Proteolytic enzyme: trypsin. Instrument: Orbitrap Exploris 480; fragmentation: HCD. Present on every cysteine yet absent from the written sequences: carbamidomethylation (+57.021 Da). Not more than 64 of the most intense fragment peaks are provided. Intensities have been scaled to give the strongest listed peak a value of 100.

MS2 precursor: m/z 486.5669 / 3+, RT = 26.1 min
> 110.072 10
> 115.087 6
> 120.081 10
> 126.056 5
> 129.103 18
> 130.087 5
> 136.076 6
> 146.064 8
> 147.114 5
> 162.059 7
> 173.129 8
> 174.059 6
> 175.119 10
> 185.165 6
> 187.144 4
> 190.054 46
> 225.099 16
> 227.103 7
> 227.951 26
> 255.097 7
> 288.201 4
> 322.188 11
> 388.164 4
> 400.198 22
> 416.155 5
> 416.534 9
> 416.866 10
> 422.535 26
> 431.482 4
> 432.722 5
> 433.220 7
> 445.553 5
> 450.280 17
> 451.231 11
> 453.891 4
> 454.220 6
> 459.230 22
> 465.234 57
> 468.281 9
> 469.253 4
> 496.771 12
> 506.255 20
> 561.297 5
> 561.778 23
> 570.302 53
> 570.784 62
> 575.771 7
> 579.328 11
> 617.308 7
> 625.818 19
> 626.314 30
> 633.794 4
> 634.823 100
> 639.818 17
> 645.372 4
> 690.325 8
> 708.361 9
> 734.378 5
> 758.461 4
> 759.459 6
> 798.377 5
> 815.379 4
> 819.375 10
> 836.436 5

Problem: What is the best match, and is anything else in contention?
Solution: {"(ac)-M(ox)EFRQEEFRK": "almost certain"}

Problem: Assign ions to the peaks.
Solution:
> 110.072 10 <unassigned>
> 115.087 6 <unassigned>
> 120.081 10 <imm F>
> 126.056 5 <unassigned>
> 129.103 18 <y1-H2O>
> 130.087 5 <y1-NH3>
> 136.076 6 <unassigned>
> 146.064 8 <unassigned>
> 147.114 5 <y1>
> 162.059 7 <a1>
> 173.129 8 <unassigned>
> 174.059 6 <unassigned>
> 175.119 10 <unassigned>
> 185.165 6 <unassigned>
> 187.144 4 <unassigned>
> 190.054 46 <b1>
> 225.099 16 <unassigned>
> 227.103 7 <unassigned>
> 227.951 26 <unassigned>
> 255.097 7 <b2-CH4SO>
> 288.201 4 <unassigned>
> 322.188 11 <unassigned>
> 388.164 4 <unassigned>
> 400.198 22 <unassigned>
> 416.155 5 <unassigned>
> 416.534 9 <unassigned>
> 416.866 10 <unassigned>
> 422.535 26 <unassigned>
> 431.482 4 <unassigned>
> 432.722 5 <unassigned>
> 433.220 7 <EFR internal>
> 445.553 5 <unassigned>
> 450.280 17 <y3>
> 451.231 11 <unassigned>
> 453.891 4 <unassigned>
> 454.220 6 <unassigned>
> 459.230 22 <unassigned>
> 465.234 57 <prec-CH4SO^3>
> 468.281 9 <unassigned>
> 469.253 4 <unassigned>
> 496.771 12 <y7^2>
> 506.255 20 <unassigned>
> 561.297 5 <y8-H2O^2>
> 561.778 23 <y8-NH3^2>
> 570.302 53 <y8^2>
> 570.784 62 <unassigned>
> 575.771 7 <unassigned>
> 579.328 11 <y4>
> 617.308 7 <unassigned>
> 625.818 19 <y9-H2O^2>
> 626.314 30 <y9-NH3^2>
> 633.794 4 <unassigned>
> 634.823 100 <y9^2>
> 639.818 17 <unassigned>
> 645.372 4 <unassigned>
> 690.325 8 <unassigned>
> 708.361 9 <y5>
> 734.378 5 <unassigned>
> 758.461 4 <unassigned>
> 759.459 6 <unassigned>
> 798.377 5 <unassigned>
> 815.379 4 <unassigned>
> 819.375 10 <unassigned>
> 836.436 5 <y6>

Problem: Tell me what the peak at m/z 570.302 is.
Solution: m/z 570.302 corresponds to y8^2, i.e. the last 8 residues (FRQEEFRK), charge 2+.